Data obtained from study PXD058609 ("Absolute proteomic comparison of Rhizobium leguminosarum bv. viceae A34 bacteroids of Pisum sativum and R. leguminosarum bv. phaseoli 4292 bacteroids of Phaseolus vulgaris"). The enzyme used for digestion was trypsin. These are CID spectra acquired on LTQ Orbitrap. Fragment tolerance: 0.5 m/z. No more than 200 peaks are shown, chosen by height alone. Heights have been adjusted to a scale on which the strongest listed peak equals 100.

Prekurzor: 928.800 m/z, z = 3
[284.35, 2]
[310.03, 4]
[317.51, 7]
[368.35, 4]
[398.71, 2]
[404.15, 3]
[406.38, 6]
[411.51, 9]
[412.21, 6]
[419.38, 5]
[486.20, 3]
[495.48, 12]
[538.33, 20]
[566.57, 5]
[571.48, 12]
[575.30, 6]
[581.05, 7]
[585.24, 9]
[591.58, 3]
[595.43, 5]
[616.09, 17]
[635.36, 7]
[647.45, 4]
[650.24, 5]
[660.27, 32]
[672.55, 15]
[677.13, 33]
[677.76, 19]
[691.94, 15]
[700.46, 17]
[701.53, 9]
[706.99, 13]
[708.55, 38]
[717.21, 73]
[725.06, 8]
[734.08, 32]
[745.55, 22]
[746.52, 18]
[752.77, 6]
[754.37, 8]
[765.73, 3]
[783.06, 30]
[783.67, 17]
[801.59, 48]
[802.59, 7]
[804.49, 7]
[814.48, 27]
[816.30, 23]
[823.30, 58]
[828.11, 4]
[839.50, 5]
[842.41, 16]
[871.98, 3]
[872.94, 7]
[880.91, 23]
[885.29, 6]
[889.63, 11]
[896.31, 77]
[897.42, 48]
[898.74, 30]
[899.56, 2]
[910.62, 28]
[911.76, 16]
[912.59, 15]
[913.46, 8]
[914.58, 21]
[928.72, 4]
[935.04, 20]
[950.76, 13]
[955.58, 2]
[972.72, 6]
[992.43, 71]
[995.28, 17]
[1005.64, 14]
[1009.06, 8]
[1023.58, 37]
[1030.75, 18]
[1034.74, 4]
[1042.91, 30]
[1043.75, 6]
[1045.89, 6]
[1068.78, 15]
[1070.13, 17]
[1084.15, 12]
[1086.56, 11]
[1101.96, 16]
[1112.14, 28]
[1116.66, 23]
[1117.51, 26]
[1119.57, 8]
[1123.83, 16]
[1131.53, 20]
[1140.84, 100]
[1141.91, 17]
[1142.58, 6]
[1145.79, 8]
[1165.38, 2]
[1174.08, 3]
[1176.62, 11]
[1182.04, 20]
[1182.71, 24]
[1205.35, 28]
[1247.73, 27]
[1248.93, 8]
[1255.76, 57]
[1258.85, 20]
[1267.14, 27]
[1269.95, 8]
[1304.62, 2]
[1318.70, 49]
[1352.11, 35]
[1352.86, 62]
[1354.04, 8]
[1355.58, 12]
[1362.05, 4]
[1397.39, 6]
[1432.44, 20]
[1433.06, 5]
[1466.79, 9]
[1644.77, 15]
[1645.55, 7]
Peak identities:
y6: 700.46
y7: 801.59
y8: 914.58
y10: 1140.84
y11: 1255.76
y12: 1352.86
y12^2: 677.13
y13: 1466.79
y13^2: 734.08
b4: 419.38
b5: 575.30
b6: 672.55
b8: 898.74
b9: 1045.89
b10: 1116.66
b11: 1247.73
b12: 1318.70
b12^2: 660.27
b13: 1433.06
b13^2: 717.21
b14^2: 765.73
b15: 1644.77
b15^2: 823.30
y6 13C: 701.53
y7 13C: 802.59
b8 13C: 899.56
y10 13C: 1141.91
b11 13C: 1248.93
y12 13C: 1354.04
Call: SMAERPIIFAMANPDPEITPEEVAR
Posterior probability: 99%
Modified residues: none
Chemical formula: C121H194N32O39S2
Backbone bonds with an ion: 14 of 24
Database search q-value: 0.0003
Stretches of unproven order: S1-E4, P16-E17, P20-R25